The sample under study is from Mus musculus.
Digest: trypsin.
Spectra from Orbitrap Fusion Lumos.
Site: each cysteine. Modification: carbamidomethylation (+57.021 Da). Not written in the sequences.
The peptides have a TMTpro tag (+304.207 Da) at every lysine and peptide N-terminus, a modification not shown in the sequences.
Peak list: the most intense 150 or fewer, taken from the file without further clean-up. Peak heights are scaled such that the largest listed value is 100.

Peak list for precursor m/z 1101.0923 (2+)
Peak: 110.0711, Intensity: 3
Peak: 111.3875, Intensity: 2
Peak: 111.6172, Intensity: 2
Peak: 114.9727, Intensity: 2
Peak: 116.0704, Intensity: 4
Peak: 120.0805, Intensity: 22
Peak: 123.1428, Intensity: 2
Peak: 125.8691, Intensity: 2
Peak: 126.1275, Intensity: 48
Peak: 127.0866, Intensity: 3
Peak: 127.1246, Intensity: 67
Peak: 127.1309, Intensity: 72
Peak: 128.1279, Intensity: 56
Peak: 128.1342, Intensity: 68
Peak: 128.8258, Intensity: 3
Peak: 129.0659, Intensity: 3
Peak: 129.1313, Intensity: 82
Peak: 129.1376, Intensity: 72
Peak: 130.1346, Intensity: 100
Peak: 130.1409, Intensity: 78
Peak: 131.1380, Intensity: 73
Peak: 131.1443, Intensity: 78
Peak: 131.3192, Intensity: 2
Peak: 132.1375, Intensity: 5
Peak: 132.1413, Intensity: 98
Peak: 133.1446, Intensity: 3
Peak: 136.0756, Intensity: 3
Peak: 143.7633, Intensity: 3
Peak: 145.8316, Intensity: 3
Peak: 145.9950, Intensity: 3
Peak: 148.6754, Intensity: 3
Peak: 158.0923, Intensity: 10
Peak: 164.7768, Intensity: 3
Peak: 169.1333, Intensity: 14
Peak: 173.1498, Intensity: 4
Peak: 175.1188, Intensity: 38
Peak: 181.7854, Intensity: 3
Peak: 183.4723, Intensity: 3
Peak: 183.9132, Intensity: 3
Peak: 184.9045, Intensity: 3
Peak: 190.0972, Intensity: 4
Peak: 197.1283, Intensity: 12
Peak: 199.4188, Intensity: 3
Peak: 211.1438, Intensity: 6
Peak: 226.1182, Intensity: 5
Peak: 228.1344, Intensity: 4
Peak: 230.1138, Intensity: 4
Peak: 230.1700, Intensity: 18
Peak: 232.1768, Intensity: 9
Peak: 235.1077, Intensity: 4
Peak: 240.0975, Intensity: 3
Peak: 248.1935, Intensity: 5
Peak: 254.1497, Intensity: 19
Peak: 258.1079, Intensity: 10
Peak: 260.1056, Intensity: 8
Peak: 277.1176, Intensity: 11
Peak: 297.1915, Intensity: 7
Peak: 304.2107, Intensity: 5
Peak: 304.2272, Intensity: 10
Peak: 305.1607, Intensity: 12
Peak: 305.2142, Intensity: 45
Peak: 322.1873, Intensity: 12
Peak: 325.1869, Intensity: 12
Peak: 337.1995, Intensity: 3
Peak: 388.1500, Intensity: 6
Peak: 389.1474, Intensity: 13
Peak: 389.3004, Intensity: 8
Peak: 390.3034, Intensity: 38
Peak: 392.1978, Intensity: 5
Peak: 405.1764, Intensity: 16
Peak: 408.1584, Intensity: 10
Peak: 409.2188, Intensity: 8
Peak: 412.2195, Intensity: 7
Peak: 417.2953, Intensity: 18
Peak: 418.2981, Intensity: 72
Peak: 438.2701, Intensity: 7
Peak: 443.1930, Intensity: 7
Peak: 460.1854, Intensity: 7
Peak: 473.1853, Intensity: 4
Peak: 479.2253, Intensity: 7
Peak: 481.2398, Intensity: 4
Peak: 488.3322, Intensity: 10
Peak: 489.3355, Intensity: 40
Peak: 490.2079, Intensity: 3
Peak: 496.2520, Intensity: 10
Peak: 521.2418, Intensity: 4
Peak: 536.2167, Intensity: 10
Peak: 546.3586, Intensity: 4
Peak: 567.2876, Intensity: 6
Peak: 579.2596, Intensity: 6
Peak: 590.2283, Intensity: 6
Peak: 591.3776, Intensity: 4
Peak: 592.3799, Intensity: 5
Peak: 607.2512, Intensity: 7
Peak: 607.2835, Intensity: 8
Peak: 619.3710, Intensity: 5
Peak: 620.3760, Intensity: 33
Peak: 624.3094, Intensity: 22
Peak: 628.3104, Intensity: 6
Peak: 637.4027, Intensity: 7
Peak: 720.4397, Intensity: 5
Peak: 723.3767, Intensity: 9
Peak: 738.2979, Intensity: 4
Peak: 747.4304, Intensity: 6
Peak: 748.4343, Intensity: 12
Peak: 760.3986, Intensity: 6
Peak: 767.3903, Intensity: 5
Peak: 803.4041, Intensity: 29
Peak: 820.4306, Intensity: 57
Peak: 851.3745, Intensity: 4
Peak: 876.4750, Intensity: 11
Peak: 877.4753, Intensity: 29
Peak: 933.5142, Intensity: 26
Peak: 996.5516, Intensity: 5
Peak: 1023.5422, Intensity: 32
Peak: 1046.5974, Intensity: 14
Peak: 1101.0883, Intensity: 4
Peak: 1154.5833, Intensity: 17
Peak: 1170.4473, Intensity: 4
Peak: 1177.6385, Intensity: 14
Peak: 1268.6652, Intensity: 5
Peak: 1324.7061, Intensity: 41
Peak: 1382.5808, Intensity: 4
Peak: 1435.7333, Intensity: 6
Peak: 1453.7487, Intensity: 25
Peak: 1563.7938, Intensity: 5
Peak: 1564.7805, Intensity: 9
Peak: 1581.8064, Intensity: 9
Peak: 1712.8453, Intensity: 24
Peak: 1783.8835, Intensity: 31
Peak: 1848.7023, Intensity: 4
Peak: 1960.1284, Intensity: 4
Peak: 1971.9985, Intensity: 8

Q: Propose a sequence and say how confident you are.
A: LAMQEFMILPVGASSFR
Reliability: very high

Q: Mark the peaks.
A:
* 175.12 = y1
* 322.19 = y2
* 409.22 = y3
* 496.25 = y4
* 567.29 = y5
* 624.31 = y6
* 723.38 = y7
* 820.43 = y8
* 933.51 = y9
* 1046.60 = y10
* 1177.64 = y11
* 1324.71 = y12
* 1453.75 = y13
* 1581.81 = y14
* 1712.85 = y15
* 1783.88 = y16
* 418.30 = b1
* 489.34 = b2
* 620.38 = b3
* 748.43 = b4
* 877.48 = b5
* 1268.67 = b8
* 158.09 = y1-NH3
* 305.16 = y2-NH3
* 479.23 = y4-NH3
* 607.28 = y6-NH3
* 803.40 = y8-NH3
* 1435.73 = y13-H2O
* 1563.79 = y14-H2O
* 1564.78 = y14-NH3
* 390.30 = a1
* 592.38 = a3
* 720.44 = a4
* 1101.09 = parent++
* 129.07 = internal-GA
* 169.13 = internal-PV-CO
* 197.13 = internal-PV
* 211.14 = internal-LP
* 228.13 = internal-VGA
* 230.11 = internal-QE-CO
* 235.11 = internal-SF
* 240.10 = internal-QE-H2O
* 254.15 = internal-PVG
* 258.11 = internal-QE
* 260.11 = internal-MQ
* 277.12 = internal-EF
* 325.19 = internal-PVGA
* 389.15 = internal-MQE
* 392.20 = internal-FMI
* 405.18 = internal-QEF
* 408.16 = internal-EFM
* 412.22 = internal-PVGAS
* 460.19 = internal-AMQE
* 521.24 = internal-EFMI
* 536.22 = internal-MQEF
* 120.08 = immonium F
* 305.21 = intact tag
* 126.13 = reporter
* 127.12 = reporter
* 127.13 = reporter
* 128.13 = reporter
* 128.13 = reporter
* 129.13 = reporter
* 129.14 = reporter
* 130.13 = reporter
* 130.14 = reporter
* 131.14 = reporter
* 131.14 = reporter
* 132.14 = reporter
* 132.14 = reporter
* 133.14 = reporter

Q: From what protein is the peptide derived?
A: Alpha-enolase (Eno1, P17182), residues 163 to 179; number of other genes with the same peptide: 1.

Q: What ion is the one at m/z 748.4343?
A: The peak at m/z 748.4343 comes from b4, that is, the first 4 residues (LAMQ), charge 1+.

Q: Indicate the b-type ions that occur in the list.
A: b1, b2, b3, b4, b5 and b8.